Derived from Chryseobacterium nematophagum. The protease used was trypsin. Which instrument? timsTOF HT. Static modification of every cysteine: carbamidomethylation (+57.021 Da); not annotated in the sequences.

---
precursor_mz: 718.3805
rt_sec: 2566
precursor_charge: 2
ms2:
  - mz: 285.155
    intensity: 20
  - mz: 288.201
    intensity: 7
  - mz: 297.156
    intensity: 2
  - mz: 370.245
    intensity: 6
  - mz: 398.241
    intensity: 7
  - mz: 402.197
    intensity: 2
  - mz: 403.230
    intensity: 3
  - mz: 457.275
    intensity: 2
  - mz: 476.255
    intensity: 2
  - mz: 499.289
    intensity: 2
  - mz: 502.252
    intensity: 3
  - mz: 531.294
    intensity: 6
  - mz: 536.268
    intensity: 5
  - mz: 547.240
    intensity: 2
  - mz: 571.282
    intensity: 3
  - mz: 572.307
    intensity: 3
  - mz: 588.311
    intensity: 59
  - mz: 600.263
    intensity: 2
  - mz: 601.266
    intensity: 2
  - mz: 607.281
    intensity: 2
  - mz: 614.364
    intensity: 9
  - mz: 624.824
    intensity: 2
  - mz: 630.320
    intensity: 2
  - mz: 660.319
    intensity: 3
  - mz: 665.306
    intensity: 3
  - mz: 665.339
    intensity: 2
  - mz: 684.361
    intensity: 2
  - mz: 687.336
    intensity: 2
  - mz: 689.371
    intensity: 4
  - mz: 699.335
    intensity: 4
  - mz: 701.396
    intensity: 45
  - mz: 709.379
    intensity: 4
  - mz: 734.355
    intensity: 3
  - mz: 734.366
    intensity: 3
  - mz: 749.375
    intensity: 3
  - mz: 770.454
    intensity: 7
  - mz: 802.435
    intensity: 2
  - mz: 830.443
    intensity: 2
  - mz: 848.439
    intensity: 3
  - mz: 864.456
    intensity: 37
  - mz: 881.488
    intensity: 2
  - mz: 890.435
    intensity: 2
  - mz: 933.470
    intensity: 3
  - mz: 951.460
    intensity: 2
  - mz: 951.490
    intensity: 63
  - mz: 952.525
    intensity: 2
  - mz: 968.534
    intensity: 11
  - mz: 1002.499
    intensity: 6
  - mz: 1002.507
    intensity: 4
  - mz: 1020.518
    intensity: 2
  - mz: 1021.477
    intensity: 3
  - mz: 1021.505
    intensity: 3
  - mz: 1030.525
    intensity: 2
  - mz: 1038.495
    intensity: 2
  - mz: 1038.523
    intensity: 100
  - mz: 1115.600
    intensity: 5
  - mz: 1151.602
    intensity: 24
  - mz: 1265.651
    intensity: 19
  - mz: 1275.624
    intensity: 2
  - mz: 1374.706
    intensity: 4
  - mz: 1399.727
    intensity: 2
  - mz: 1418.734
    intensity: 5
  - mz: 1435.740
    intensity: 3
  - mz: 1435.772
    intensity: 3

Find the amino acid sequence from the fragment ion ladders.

The neutral mass calculated from the precursor m/z 718.3805 and charge 2+ is 1434.746 Da.

y ladder as read from the C-terminus, with water plus a proton (19.018) as the base:
y2 288.201: +269.183 = maybe L/I + R; order not shown
y3 403.230: +115.029 = tentatively D
y4 531.294: +128.064 = Q
y5 588.311: +57.017 = G
y6 701.396: +113.085 = L/I
y7 864.456: +163.060 = Y
y8 951.490: +87.034 = S
y9 1038.523: +87.033 = S
y10 1151.602: +113.079 = L/I
y11 1265.651: +114.049 = N
MH+ - last y ion: 170.10 = maybe A + V, or G + L/I; order not shown

From a start of one proton (1.007), the b ions read from the N-terminal end:
b? 285.155: +284.148 = maybe Q + R; order not shown
b? 398.241: +113.086 = L/I
b? 572.307: +174.066 = tentatively S + S
b? 848.439: +276.132 = maybe L/I + Y; order not shown

These steps get as far as {170.10}NLSSYLGQ{115.029}{269.183}, leaving the gaps open. Read L as L or I.

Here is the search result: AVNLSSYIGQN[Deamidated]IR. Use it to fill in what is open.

Gap 170.10 -> AV (170.106)
Gap 115.029 -> N[Deamidated] (115.027)
Gap 269.183 -> IR (269.185)
The whole peptide comes to 1434.747 Da, against 1434.746 measured.

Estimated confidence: good
Fragment matches:
1038.523 y9
951.490 y8
588.311 y5
701.396 y6
864.456 y7
1151.602 y10
285.155 b3
1265.651 y11
288.201 y2
398.241 b4
370.245 a4
531.294 y4
709.379 p-H2O++
403.230 y3
572.307 b6
571.282 y5-NH3
848.439 b8
933.470 y8-H2O
1021.505 y9-NH3
402.197 NLSS internal
624.824 y11-NH3++
830.443 b8-H2O
684.361 y6-NH3
476.255 y8++
1020.518 y9-H2O